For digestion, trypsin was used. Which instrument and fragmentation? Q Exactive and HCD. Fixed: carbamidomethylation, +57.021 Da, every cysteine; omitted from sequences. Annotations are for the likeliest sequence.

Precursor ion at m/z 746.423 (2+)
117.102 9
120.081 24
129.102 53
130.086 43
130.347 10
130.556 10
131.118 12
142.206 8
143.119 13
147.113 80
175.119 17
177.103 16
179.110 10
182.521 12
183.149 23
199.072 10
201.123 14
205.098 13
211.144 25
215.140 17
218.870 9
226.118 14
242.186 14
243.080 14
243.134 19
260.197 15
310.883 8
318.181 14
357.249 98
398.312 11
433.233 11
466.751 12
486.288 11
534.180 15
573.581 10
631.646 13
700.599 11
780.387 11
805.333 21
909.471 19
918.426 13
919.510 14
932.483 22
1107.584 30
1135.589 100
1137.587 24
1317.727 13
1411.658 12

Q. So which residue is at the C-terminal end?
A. Lysine, symbol K.

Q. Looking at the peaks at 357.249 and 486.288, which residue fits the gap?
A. The observed gap, 129.039, agrees with the residue mass of glutamate (E), 129.043.

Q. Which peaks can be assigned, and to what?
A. 120.081 imm F | 129.102 y1-H2O | 130.086 y1-NH3 | 147.113 y1 | 177.103 a2 | 183.149 internal-PL-CO | 201.123 internal-IS | 205.098 b2 | 211.144 internal-PL | 242.186 y2-H2O | 260.197 y2 | 318.181 b3 | 357.249 y3 | 486.288 y4 | 919.510 b8 | 1135.589 b10

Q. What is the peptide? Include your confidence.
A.
1. GFLFRGQISEPLK, 99%

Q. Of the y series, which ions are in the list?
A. y1, y2, y3 and y4.